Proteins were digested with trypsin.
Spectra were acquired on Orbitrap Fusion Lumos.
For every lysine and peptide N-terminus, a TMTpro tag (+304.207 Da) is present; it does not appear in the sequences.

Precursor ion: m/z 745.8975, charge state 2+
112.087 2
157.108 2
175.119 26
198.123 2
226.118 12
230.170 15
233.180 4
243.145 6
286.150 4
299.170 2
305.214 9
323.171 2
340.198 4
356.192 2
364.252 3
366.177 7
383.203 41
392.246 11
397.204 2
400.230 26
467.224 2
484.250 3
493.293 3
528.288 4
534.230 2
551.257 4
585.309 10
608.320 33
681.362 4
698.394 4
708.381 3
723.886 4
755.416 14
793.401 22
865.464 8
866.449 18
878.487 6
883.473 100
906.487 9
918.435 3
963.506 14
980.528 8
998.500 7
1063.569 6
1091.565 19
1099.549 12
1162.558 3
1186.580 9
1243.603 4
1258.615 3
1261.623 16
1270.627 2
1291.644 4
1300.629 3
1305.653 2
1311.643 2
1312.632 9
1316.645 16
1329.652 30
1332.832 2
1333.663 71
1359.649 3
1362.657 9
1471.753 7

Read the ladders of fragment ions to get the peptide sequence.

Precursor m/z 745.8975 at 2+ works out to 1489.780 Da neutral mass.

y ions read from the C-terminal end; the starting point is water plus a proton (19.018):
y1 175.119: +156.101 = R
y3 400.230: +225.111 = a mass that would fit P + Q
y4 528.288: +128.058 = Q
y5 585.309: +57.021 = G
y6 698.394: +113.085 = L/I
y7 755.416: +57.022 = G
y8 883.473: +128.057 = Q
y9 998.500: +115.027 = D
y10 1099.549: +101.049 = T
Remaining mass between the last y ion and MH+: 391.24 = S with the terminal +304.21

b series (read from the N-terminus; start 1.007, a proton):
b1 392.246: +391.239 = S with the terminal +304.21
b2 493.293: +101.047 = T
b3 608.320: +115.027 = D
b5 793.401: +185.081 = a mass that would fit A + N, or G + Q
b6 906.487: +113.086 = L/I
b7 963.506: +57.019 = G
b8 1091.565: +128.059 = Q
MH+ minus water minus the last b ion: 381.21 = an open gap

Sequence with mass gaps: STDQGLGQ[225.111 Da]R. Leu and Ile weigh the same, so both are written L.

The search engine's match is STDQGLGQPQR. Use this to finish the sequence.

The gap of 225.111 is PQ, calculated 225.111.
Its calculated mass is 1489.781 Da, and the precursor gives 1489.780.

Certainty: near certain
Fragment annotation: {"112.087": "imm(R-17)", "157.108": "y1-18", "175.119": "y1", "198.123": "internal QP-28", "226.118": "internal QP", "286.150": "y2-17", "299.170": "internal QGL", "305.214": "intact tag", "356.192": "internal QGLG", "364.252": "a1", "383.203": "y3-17", "392.246": "b1", "400.230": "y3", "493.293": "b2", "528.288": "y4", "585.309": "y5", "608.320": "b3", "681.362": "y6-17", "698.394": "y6", "755.416": "y7", "793.401": "b5", "866.449": "y8-17", "878.487": "a6", "883.473": "y8", "906.487": "b6", "963.506": "b7", "998.500": "y9", "1063.569": "a8", "1091.565": "b8", "1099.549": "y10"}